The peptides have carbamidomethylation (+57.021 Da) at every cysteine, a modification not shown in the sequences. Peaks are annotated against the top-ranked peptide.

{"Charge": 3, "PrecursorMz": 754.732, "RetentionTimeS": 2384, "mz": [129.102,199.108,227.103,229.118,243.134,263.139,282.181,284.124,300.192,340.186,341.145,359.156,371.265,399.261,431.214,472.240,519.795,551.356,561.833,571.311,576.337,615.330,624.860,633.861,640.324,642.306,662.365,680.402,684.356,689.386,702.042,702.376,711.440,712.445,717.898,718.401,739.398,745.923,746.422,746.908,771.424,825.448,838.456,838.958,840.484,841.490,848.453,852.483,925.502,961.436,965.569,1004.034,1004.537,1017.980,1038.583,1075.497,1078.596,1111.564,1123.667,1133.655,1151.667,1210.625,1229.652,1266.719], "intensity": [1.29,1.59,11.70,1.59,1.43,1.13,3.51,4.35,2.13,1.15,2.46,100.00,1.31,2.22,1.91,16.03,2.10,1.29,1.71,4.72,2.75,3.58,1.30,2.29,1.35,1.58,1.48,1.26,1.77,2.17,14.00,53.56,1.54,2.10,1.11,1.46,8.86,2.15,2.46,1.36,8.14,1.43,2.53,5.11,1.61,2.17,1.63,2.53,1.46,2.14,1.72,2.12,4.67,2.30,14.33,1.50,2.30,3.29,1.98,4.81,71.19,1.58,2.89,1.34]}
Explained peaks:
1038.583  y8
519.795  y8^2+
1151.667  y9
576.337  y9^2+
746.422  y13^2+
684.356  b7
1111.564  b12
1133.655  y9-H2O
Peptide call: ASPPSFPSGSPVLRLSPCLHR 0.90
PTMs: only the fixed ones; Elemental formula: C100H160N30O28S; Bonds covered: 4 of 20

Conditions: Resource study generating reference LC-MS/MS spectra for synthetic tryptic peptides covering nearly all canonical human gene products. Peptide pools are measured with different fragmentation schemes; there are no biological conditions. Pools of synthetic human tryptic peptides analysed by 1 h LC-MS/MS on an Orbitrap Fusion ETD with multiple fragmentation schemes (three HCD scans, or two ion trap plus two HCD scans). The sample: run type: standard. Fragmentation by HCD. These are synthetic peptides, not a digest.